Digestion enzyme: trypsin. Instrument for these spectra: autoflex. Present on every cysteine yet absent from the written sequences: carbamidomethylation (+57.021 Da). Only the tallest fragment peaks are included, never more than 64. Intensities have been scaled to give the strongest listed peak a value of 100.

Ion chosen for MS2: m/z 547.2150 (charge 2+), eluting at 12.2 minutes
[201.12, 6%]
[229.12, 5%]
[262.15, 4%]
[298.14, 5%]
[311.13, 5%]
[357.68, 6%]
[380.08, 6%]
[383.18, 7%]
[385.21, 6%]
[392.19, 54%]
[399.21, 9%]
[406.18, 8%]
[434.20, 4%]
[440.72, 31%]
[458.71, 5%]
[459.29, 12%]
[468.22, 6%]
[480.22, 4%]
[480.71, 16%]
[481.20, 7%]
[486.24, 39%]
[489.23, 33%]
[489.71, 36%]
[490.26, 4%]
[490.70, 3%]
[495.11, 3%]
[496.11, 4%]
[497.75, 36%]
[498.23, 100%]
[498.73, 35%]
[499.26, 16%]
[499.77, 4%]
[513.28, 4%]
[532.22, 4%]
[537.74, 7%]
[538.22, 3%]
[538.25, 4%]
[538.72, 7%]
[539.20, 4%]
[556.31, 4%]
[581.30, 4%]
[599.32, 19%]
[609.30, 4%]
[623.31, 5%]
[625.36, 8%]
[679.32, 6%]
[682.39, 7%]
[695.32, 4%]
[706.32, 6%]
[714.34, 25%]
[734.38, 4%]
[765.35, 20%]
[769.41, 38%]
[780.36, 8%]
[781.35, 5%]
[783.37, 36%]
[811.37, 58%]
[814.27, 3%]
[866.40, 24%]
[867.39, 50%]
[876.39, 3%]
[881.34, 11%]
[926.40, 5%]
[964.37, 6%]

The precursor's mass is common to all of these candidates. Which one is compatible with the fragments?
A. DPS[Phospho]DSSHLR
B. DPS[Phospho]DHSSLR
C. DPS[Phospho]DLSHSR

DPS[Phospho]DLSHSR, candidate C. Matching b and y ions: 7 for A, 7 for B and 9 for C.

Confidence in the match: 99%
Fragment ions: 201.12 (internal LS), 229.12 (internal DL), 262.15 (y2), 357.68 (y6++), 380.08 (b3), 392.19 (y7-H3PO4++), 399.21 (y3), 440.72 (y8-H3PO4++), 486.24 (y4), 495.11 (b4), 498.23 (prec-H3PO4++), 599.32 (y5), 714.34 (y6), 783.37 (y7-H3PO4), 814.27 (b7-H2O), 881.34 (y7)